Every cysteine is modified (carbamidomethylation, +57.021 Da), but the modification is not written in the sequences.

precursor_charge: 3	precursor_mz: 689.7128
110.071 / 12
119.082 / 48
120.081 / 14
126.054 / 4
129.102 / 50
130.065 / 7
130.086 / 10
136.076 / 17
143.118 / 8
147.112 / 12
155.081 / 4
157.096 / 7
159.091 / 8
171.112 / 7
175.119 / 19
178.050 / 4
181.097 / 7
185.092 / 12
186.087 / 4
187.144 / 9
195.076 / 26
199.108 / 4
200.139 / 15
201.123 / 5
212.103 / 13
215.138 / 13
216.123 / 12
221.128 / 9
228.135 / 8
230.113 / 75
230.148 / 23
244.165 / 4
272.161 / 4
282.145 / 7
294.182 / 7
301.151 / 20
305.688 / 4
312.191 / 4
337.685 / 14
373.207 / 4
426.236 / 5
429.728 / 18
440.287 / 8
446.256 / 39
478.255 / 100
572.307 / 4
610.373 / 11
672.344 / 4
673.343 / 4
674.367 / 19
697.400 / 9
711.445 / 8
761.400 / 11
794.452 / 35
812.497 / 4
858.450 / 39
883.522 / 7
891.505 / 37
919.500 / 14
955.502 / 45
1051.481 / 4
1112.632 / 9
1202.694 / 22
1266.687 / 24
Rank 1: TQATGLTKPTLPPSPLM[+15.9949]AAR (99%)
Modifications: oxidation on M17
Formula: C90H155N25O28S
Theoretical neutral mass: 2066.1194 Da
Intensity explained: 67%
Cleavages seen: 9 of 19
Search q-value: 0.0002
Protein match: Rho GTPase-activating protein 8 (ARHGAP8, P85298)
Fragment assignments:
ion	m/z
y1	175.119
y6	674.367
y6++	337.685
y7	761.400
y8	858.450
y8++	429.728
y9	955.502
y9++	478.255
y12	1266.687
b2	230.113
b3	301.151
b6	572.307
b11	1112.632
y6-CH4SO++	305.688
y7-CH4SO	697.400
y8-CH4SO	794.452
y9-CH4SO	891.505
y9-CH4SO++	446.256
y12-CH4SO	1202.694
b2-H2O	212.103
int. GL-CO	143.118
int. PS-CO	157.096
int. GL	171.112
int. PT-H2O	181.097
int. PS	185.092
int. LT-CO	187.144
int. PT	199.108
int. LT	215.138
int. TK	230.148
int. TGL	272.161
int. PPS	282.145
int. PTL-H2O	294.182
int. PTL	312.191
int. TGLT	373.207
int. LTKP	440.287

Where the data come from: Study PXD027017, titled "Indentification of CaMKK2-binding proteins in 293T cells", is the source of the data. Material from Homo sapiens was analysed. Flag immunoprecipitation from 293T cells overexpressing Flag-EV or Flag-CaMKK2; SDS-PAGE separation, in-gel digestion, peptide extraction; LC-MS/MS on Q Exactive; Proteome Discoverer 2.1. Sample conditions: strain: HEK293T; material: cells; genotype: Flag empty vector; treatment: pull-down control (Flag empty vector); extract: anti-Flag immunoprecipitate. Digestion protease: trypsin. For these measurements the instrument was Q Exactive and fragmentation was done by HCD.